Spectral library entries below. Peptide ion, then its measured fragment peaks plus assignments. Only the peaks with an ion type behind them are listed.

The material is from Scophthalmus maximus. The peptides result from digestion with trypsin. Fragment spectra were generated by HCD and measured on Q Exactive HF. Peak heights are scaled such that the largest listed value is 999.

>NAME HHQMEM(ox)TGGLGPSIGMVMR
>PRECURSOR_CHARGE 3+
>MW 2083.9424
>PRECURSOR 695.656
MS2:
110.07,"183" [H immonium]  127.09,"91" [internal GP-CO]  155.08,"98" [internal GP]  157.10,"57" [internal PS-CO]  175.12,"132" [y1]  185.09,"96" [internal PS]  224.10,"74" [internal GPS-H2O]  242.11,"121" [internal GPS]
275.13,"137" [b2]  332.14,"58" [b5^2]  403.18,"56" [b3]  405.23,"59" [y3]  405.65,"179" [b6^2]  445.73,"395" [y8^2]  447.17,"71" [b7-H2O^2]  447.68,"73" [b7-H2O^2 13C]
456.18,"91" [b7^2]  474.25,"122" [y9^2]  475.69,"162" [b8-H2O^2]  484.69,"195" [b8^2]  504.20,"126" [b9-H2O^2]  513.20,"712" [b9^2]  534.23,"95" [b4]  536.27,"111" [y4]
569.74,"78" [b10^2]  589.25,"47" [b11-H2O^2]  593.29,"860" [y5]  598.25,"169" [b11^2]  663.27,"116" [b5]  681.29,"64" [b13-H2O^2]  689.65,"63" [precursor-H2O^3]  706.37,"329" [y6]
793.41,"304" [y7]  810.30,"60" [b6]  890.46,"887" [y8]  929.46,"80" [y9-H2O]  947.48,"999" [y9]  968.38,"56" [b8]  1025.40,"509" [b9]  1060.57,"56" [y10]
1074.48,"58" [b10-CH4SO]  1117.59,"124" [y11]  1131.50,"54" [b11-CH4SO]  1138.48,"176" [b10]  1174.61,"119" [y12]  1195.50,"189" [b11]
P(correct): 98%

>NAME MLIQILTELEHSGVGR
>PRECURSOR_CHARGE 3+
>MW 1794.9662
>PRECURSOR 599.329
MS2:
175.12,"327" [y1]  217.14,"999" [a2]  242.15,"792" [internal IQ]  245.13,"667" [b2]  542.77,"617" [y10^2]  612.32,"406" [y6]  655.86,"819" [y12^2]  719.89,"382" [y13^2]
741.37,"386" [y7]  983.49,"434" [y9]  1084.54,"672" [y10]
P(correct): 99%